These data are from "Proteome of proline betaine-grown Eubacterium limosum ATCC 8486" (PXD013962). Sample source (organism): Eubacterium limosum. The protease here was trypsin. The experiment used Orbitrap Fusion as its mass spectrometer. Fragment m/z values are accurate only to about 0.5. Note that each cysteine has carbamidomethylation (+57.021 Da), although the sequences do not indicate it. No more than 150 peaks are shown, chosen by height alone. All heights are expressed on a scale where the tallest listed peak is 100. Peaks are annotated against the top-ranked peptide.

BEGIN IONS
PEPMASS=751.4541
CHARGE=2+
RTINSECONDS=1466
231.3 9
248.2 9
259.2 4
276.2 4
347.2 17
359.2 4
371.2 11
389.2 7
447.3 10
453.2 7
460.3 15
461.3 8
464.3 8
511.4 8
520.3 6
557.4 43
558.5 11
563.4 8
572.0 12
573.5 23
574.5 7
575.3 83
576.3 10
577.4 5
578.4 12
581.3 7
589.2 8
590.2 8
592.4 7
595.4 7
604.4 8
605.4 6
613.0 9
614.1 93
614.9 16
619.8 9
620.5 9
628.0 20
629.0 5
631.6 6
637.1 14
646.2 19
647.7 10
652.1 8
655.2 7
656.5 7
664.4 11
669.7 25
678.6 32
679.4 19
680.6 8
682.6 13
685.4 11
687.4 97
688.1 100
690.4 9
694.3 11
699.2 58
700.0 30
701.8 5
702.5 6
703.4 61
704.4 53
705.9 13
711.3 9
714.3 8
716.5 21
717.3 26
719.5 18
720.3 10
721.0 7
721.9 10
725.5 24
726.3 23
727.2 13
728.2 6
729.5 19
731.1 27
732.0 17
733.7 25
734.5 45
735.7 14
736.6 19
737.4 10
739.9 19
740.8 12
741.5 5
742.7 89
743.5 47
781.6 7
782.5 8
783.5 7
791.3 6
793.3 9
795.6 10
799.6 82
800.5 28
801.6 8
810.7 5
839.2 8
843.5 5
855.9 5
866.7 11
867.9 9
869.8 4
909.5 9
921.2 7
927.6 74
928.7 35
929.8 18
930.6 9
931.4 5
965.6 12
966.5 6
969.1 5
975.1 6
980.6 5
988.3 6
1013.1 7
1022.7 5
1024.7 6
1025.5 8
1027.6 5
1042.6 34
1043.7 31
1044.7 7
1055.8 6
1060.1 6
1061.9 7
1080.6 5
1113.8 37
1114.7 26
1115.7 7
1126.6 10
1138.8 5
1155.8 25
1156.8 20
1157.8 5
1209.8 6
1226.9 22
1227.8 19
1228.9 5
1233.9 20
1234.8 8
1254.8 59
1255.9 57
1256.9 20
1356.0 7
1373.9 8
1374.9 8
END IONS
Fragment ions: 347.2 y3 +VTK | 573.5 y5 +LL | 702.5 y6 +E | 799.6 y7 +P | 927.6 y8 +K | 464.3 y8 2+ | 1042.6 y9 +D | 1113.8 y10 +A | 557.4 y10 2+ | 1226.9 y11 +L | 614.1 y11 2+ | 1373.9 y12 +F | 687.4 y12 2+ | 276.2 b2 +KF | 389.2 b3 +L | 575.3 b5 +AD | 703.4 b6 +K | 1155.8 b10 | 1254.8 b11 +V | 781.6 y7-H2O | 259.2 b2-NH3 | 371.2 b3-H2O | 1138.8 b10-NH3 | 248.2 y2 or a2 | 460.3 b4 or y4 | 678.6 b12 2+ or y12-H2O 2+ | 685.4 b6-H2O or y6-NH3 | 742.7 parent-H2O 2+ | 574.5 y5 isotope | 576.3 b5 isotope | 928.7 y8 isotope | 1114.7 y10 isotope | 1156.8 b10 isotope | 1227.8 y11 isotope | 1255.9 b11 isotope | 1374.9 y12 isotope
Leading candidate: KFLADKPELLVTK - 99%
PTMs: none; Formula: C71H120N16O19; Calculated monoisotopic mass: 1500.8916 Da; Matched intensity: 44%; Backbone bonds with an ion: 10 of 12; Source protein: Large ribosomal subunit protein uL13 (rplM, A0AAC9W2N6); Location: 94-106; Species: Eubacterium limosum; Measured neutral mass: 1500.894 Da; Order taken from the database: T12-K13